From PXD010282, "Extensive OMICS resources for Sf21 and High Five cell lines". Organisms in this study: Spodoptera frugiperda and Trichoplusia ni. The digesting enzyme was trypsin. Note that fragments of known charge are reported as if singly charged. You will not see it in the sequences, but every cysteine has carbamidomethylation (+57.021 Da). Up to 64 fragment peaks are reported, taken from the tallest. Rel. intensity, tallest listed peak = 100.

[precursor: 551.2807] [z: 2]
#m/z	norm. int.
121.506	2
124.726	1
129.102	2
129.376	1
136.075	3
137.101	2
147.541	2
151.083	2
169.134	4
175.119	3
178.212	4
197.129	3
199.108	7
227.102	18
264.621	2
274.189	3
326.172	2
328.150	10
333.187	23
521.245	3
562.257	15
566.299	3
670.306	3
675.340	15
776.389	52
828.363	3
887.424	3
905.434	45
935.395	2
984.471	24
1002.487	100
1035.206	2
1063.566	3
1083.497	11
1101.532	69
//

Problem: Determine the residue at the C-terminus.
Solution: S, serine.

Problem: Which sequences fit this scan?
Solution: VPETINDARS, 99%

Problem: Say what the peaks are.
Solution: 169.134 (a2); 197.129 (b2); 199.108 (int(PE-CO)); 227.102 (int(PE)); 326.172 (b3); 328.150 (int(PET)); 333.187 (y3); 562.257 (y5); 670.306 (int(PETIND)); 675.340 (y6); 776.389 (y7); 887.424 (y8-H2O); 905.434 (y8); 984.471 (y9-H2O); 1002.487 (y9)